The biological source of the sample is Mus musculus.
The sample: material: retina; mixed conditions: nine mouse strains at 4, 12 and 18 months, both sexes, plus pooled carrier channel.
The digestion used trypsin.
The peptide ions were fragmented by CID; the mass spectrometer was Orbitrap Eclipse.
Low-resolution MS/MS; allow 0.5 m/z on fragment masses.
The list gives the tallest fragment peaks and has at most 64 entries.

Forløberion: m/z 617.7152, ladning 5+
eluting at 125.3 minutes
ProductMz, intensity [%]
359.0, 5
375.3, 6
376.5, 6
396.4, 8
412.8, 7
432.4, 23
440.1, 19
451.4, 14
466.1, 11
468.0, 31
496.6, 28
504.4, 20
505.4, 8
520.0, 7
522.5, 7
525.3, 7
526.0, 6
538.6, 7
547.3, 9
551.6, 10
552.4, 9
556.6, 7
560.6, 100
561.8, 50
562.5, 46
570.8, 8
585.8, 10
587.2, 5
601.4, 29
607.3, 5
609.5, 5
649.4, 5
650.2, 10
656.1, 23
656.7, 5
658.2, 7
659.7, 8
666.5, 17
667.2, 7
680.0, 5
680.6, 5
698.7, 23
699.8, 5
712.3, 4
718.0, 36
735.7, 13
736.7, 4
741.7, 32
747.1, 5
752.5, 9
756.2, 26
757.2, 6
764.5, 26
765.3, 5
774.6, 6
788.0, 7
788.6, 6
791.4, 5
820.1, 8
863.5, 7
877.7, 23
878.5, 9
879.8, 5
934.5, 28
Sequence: unknown